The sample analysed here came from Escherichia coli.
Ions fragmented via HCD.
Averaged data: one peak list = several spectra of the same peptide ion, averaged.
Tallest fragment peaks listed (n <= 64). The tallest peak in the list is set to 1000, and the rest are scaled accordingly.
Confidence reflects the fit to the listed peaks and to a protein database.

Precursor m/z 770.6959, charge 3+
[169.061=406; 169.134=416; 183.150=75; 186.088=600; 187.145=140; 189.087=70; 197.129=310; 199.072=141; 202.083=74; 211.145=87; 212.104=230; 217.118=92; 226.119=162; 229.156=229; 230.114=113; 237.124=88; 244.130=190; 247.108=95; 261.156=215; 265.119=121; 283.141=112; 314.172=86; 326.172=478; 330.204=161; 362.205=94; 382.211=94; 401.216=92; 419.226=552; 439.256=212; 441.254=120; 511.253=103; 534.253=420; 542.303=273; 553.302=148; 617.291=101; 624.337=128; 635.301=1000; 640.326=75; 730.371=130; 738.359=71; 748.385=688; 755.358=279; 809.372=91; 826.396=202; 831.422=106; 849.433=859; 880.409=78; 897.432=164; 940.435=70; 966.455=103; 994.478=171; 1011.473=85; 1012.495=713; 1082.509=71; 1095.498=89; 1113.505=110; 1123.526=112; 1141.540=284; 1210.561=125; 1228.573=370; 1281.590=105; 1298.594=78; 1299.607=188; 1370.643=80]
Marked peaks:
ion	m/z
y6	635.301
y8	849.433
y9	1012.495
y7	748.385
b2	186.088
y4	419.226
PVE internal	326.172
y5	534.253
PV-28 internal	169.134
b2-17	169.061
y11	1228.573
PV internal	197.129
y10	1141.540
AAS-18 internal	212.104
y2	261.156
PVEL internal	439.256
y2-17	244.130
y12	1299.607
QP internal	226.119
PVELN internal	553.302
y7-18	730.371
b6	624.337
y11-18	1210.561
YT internal	265.119
AAS internal	230.114
y10-18	1123.526
b3	283.141
y8-18	831.422
b5	511.253
y6-18	617.291
YT-18 internal	247.108
y3	362.205
b4	382.211
y4-18	401.216
YT-28 internal	237.124
b10	1011.473
y13	1370.643
b13	1298.594
PVELNS internal	640.326
NS internal	202.083
b11	1082.509
b9	940.435
Rank 1: GQPVELNSDAASEYTLTDGTNK
Certainty: very strong
Mods: none; Elemental formula: C96H152N26O40; Calculated mass: 2309.0659 Da; Explained intensity: 78%; Order taken from the database: G1-Q2, N7-D9, N21-K22